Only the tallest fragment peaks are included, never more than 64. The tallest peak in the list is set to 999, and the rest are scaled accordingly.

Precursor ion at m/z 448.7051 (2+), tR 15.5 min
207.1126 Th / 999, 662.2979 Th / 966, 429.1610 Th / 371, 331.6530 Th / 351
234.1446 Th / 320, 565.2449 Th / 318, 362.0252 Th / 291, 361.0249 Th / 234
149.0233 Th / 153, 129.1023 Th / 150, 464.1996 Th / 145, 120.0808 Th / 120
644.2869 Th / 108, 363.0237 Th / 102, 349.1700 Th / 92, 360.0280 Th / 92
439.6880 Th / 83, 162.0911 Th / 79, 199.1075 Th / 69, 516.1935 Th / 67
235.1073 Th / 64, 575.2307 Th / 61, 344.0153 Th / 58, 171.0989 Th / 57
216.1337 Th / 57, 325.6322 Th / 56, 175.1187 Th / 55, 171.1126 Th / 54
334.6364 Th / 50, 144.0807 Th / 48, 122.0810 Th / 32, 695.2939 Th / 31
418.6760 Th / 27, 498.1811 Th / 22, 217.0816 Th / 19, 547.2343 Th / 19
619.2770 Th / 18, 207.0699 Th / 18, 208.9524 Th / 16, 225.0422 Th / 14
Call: SFPTDDSK
Confidence in the match: very strong, 99%
Modified residues: none
Molecular formula: C38H57N9O16
Monoisotopic mass: 895.3923 Da
Bonds covered: 5 of 7
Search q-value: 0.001
Taxon: Spironucleus salmonicida
Stretches of unproven order: S1-F2, S7-K8
Fragment assignments: 234.1446 [y2]; 349.1700 [y3]; 464.1996 [y4]; 565.2449 [y5]; 662.2979 [y6]; 331.6530 [y6^2]; 235.1073 [b2]; 129.1023 [y1-H2O]; 216.1337 [y2-H2O]; 547.2343 [y5-H2O]; 644.2869 [y6-H2O]; 207.1126 [a2]; 171.1126 [PT-CO internal]; 199.1075 [PT internal]; 217.0816 [TD internal]; 429.1610 [PTDD internal]; 516.1935 [PTDDS internal]; 120.0808 [immonium F]

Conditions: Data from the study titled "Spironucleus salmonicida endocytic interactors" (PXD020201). Sample source (organism): Spironucleus salmonicida. Experimental condition: extract: native anti-HA co-immunoprecipitation eluate. Proteins were cut into peptides with trypsin. The experiment used Orbitrap Fusion Lumos as its mass spectrometer.